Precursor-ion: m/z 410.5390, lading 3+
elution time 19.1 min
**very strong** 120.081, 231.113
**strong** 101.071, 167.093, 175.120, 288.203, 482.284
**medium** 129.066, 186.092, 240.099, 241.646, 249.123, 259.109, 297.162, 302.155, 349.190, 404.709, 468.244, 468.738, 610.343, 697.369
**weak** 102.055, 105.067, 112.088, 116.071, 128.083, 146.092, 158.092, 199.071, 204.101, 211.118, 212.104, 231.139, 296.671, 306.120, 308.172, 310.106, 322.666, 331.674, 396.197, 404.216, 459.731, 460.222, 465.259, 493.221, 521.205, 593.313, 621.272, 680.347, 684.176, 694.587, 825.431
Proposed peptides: {"EFQQSQH(+57.02)LR": "strong"}
Modifications: carbamidomethylation on H7; Chemical formula: C52H80N18O17; Error: +0.2 ppm; Matched intensity: 63%; Cleavages seen: 6 of 8; Neutral mass: 1228.595 Da
Peak annotations: 101.071 -> Imm-Q; 102.055 -> a1+; 112.088 -> Imm-R-NH3; 120.081 -> Imm-F; 158.092 -> y1-NH3+; 175.120 -> y1+; 241.646 -> y3++; 249.123 -> a2+; 259.109 -> b2-H2O+; 288.203 -> y2+; 297.162 -> y4-NH3++; 308.172 -> internal H(+57.02)L; 349.190 -> y5++; 404.216 -> y6-H2O++; 404.709 -> y6-NH3++; 465.259 -> y3-NH3+; 468.244 -> y7-H2O++; 468.738 -> y7-NH3++; 482.284 -> y3+; 593.313 -> y4-NH3+; 610.343 -> y4+; 680.347 -> y5-NH3+; 697.369 -> y5+; 825.431 -> y6+

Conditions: Sample organism: Arabidopsis thaliana. Conditions of this sample: strain: Col-0; genotype: wild type; extract: heat-stable protein fraction. Cleavage enzyme: trypsin. The peptide ions were fragmented by HCD; the mass spectrometer was Q Exactive HF.